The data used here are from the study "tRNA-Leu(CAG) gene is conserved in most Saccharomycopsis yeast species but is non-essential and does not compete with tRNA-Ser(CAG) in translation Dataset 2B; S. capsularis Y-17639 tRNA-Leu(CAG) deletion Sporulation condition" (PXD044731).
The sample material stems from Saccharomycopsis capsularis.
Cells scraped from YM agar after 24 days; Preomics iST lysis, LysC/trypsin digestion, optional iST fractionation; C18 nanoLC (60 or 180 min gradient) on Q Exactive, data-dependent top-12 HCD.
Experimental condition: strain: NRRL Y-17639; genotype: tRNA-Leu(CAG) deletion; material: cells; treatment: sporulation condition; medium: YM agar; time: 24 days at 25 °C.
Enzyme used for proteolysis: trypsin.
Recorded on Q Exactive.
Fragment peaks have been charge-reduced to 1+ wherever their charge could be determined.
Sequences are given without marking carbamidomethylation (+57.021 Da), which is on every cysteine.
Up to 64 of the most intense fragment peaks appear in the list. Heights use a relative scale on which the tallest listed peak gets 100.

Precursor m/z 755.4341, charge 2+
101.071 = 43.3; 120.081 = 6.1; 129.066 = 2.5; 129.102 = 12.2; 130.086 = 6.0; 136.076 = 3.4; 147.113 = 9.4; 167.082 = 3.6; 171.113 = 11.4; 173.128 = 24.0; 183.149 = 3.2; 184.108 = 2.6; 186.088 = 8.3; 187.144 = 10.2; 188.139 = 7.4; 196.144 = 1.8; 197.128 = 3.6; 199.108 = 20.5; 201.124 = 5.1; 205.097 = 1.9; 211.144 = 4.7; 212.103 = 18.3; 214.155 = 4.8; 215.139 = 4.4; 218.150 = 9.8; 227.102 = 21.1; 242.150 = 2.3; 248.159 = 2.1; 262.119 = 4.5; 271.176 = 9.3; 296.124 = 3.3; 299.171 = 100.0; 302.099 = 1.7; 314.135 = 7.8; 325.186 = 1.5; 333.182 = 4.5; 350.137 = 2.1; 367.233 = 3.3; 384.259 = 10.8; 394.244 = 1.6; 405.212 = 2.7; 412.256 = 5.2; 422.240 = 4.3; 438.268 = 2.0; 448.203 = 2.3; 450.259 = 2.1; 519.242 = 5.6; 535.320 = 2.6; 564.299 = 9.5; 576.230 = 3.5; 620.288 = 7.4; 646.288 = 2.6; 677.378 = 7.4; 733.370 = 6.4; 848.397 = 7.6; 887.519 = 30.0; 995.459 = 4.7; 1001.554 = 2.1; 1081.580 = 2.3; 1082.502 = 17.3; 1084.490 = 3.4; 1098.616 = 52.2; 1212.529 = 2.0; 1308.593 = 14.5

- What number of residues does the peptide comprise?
  Residue count: 14.

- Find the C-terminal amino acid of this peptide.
  Lysine, written K.

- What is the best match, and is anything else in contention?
  LGQIPNPLINTTTK
Est. probability: 99%
Competing matches: none

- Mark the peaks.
  101.071 -> Q immonium; 129.102 -> y1-18; 130.086 -> y1-17; 147.113 -> y1; 171.113 -> b2; 183.149 -> int. IP-28; 184.108 -> int. PN-28; 186.088 -> int. GQ; 211.144 -> int. IP; 212.103 -> int. PN; 214.155 -> int. QI-28; 242.150 -> int. QI; 248.159 -> y2; 271.176 -> a3; 299.171 -> b3; 325.186 -> int. IPN; 384.259 -> a4; 394.244 -> b4-18; 412.256 -> b4; 422.240 -> int. IPNP; 438.268 -> int. NPLI; 450.259 -> y4; 535.320 -> int. PNPLI; 564.299 -> y5; 677.378 -> y6; 887.519 -> y8; 1001.554 -> y9; 1081.580 -> y10-17; 1098.616 -> y10

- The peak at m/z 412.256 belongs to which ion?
  At m/z 412.256: b4, corresponding to the first 4 residues (LGQI), charge 1+.

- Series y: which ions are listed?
  y1, y2, y4, y5, y6, y8, y9 and y10.